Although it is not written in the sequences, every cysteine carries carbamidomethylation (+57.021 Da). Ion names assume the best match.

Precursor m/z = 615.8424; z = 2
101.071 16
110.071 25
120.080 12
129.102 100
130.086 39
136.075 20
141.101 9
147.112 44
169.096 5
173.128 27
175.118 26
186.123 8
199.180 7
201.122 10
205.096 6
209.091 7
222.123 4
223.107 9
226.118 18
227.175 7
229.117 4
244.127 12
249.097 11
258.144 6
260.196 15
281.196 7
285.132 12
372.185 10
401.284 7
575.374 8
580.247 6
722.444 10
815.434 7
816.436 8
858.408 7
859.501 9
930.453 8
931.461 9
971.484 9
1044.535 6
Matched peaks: [(101.071, "immonium Q"), (110.071, "immonium H"), (120.080, "immonium F"), (129.102, "y1-H2O"), (130.086, "y1-NH3"), (147.112, "y1"), (226.118, "b2-H2O"), (244.127, "b2"), (260.196, "y2"), (372.185, "b3"), (575.374, "y5"), (722.444, "y6"), (858.408, "b7"), (859.501, "y7"), (971.484, "b8")]
Candidate: DKQHFTTLIK (near certain, 99%)
Theoretical neutral mass: 1229.6768 Da
Mass error: -5.3 ppm
Intensity explained: 58%
Cleavages seen: 7 of 9
Neutral mass: 1229.670 Da
Residues the ladder does not order: D1-K2

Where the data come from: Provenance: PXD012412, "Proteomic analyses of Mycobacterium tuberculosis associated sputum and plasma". The study covers Mycobacterium tuberculosis and Homo sapiens. Sample conditions: extract: FASP tryptic digest. Digestion was done with trypsin. MS instrument: Q Exactive | fragmentation: HCD.